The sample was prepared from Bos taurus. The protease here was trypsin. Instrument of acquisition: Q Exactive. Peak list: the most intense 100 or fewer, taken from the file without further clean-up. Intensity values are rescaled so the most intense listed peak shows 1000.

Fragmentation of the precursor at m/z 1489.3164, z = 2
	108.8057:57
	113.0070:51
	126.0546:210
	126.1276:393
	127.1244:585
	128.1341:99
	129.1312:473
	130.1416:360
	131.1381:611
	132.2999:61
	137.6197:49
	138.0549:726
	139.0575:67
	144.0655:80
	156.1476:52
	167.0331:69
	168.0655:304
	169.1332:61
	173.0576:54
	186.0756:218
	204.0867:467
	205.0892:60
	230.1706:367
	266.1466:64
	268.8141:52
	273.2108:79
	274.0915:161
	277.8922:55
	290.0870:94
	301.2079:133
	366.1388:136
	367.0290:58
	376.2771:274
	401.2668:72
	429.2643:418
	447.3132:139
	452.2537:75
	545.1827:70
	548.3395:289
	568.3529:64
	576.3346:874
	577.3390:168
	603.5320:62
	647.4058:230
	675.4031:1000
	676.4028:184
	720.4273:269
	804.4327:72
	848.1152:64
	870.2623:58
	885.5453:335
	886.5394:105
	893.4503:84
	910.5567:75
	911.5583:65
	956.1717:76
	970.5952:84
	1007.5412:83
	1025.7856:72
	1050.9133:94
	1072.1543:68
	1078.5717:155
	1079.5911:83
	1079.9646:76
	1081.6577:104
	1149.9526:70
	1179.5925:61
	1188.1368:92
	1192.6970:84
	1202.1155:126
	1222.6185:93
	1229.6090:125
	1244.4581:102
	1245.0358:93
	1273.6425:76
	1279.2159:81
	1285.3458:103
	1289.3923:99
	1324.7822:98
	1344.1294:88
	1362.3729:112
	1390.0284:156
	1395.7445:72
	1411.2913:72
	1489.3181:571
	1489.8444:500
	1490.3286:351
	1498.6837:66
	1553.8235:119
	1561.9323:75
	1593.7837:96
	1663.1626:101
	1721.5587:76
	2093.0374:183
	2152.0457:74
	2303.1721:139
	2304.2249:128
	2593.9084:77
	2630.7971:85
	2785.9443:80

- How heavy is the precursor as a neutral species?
  (m/z − 1.00728) × 2 = 2976.618 Da.

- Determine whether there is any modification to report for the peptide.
  Yes. To report: a TMT 6/10/11-plex tag on the N-terminus, carbamidomethylation on C21 and a TMT 6/10/11-plex tag on K24.

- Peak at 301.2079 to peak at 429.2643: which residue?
  That is a gap of 128.0564, so it matches glutamine (Q) (residue mass 128.0586).

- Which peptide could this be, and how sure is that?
  (tmt)-AQFVPLPVSVSVEFAVAATDC(cam)IAK(tmt) [0.90]

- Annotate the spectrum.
  376.2771 -> y1, 447.3132 -> y2, 720.4273 -> y4, 1007.5412 -> y7, 1078.5717 -> y8, 1395.7445 -> y11, 301.2079 -> b1, 429.2643 -> b2, 576.3346 -> b3, 675.4031 -> b4, 885.5453 -> b6, 1081.6577 -> b8, 273.2108 -> a1, 401.2668 -> a2, 548.3395 -> a3, 647.4058 -> a4, 1489.3181 -> prec^2, 230.1706 -> cleaved tag, 126.1276 -> reporter ion, 127.1244 -> reporter ion, 128.1341 -> reporter ion, 129.1312 -> reporter ion, 130.1416 -> reporter ion, 131.1381 -> reporter ion, 577.3390 -> b3 iso1, 676.4028 -> b4 iso1

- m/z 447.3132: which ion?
  m/z 447.3132, ion y2, the last 2 residues (AK), charge 1+.

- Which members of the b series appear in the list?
  b1, b2, b3, b4, b6 and b8.

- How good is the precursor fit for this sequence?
  The m/z calculates to 1489.3273, so the error is -7.3 ppm.

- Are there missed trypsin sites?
  No, none.